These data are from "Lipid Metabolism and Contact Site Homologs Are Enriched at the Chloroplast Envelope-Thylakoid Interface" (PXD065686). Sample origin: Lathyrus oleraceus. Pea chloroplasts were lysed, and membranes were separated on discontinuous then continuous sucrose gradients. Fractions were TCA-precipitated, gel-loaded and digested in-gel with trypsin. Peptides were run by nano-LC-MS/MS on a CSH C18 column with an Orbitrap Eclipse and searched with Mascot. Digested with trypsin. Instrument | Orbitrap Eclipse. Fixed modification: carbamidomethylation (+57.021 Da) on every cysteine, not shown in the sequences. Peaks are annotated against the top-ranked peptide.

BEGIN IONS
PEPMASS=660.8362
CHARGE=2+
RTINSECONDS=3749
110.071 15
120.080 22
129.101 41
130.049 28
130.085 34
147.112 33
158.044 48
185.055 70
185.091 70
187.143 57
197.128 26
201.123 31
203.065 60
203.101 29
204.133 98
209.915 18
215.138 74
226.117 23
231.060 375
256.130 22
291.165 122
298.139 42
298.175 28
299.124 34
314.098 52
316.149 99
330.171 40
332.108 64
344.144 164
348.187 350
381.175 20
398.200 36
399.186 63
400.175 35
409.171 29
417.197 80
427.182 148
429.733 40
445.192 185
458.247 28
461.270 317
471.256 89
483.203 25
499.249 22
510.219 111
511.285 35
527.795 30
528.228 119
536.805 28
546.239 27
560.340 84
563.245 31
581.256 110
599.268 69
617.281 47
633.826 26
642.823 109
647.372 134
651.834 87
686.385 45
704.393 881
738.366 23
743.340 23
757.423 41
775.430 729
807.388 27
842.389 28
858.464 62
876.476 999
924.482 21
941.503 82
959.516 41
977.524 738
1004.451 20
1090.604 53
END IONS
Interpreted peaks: none made
ID: not identified
Precursor neutral mass: 1319.658 Da